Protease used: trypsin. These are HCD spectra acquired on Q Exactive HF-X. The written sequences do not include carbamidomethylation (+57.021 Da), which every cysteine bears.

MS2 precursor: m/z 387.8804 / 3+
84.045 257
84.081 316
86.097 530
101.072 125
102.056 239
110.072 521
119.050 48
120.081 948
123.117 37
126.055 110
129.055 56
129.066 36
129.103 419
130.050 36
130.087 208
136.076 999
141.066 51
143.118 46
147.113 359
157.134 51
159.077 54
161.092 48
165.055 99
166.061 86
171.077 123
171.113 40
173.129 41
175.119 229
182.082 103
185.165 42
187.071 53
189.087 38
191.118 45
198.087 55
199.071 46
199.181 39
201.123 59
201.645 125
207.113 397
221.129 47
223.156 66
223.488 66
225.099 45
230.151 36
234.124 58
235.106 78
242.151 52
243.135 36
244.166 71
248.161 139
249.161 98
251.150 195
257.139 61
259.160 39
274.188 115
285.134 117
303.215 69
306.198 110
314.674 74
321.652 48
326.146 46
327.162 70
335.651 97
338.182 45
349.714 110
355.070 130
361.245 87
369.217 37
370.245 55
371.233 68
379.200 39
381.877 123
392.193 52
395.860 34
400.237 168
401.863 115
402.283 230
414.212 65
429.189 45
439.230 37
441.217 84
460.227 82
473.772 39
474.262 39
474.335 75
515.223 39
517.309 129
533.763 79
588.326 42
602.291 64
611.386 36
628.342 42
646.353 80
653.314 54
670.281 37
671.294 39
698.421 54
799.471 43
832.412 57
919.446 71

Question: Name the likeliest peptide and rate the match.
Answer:
1. QSFTSHILTK	secure, 99%

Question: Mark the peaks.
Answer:
* 147.11 = y1
* 248.16 = y2
* 361.25 = y3
* 611.39 = y5
* 306.20 = y5++
* 698.42 = y6
* 349.71 = y6++
* 799.47 = y7
* 400.24 = y7++
* 473.77 = y8++
* 129.10 = y1-H2O
* 130.09 = y1-NH3
* 230.15 = y2-H2O
* 198.09 = b2-H2O
* 199.07 = b2-NH3
* 335.65 = b6-H2O++
* 392.19 = b7-H2O++
* 101.07 = a1
* 381.88 = precursor-H2O+++
* 326.15 = TSH internal
* 338.18 = SHI internal
* 439.23 = TSHI internal
* 84.05 = Imm-Q-NH3
* 84.08 = Imm-K-NH3
* 86.10 = Imm-L/I
* 110.07 = Imm-H
* 120.08 = Imm-F
Likely co-fragmented peptide: AYLHFSGEEDVRK, 4+, precursor 388.45. Ions: b2 235.11, y2 303.22, y3 402.28, y4 517.31, y5 646.35, y7 832.41, y8 919.45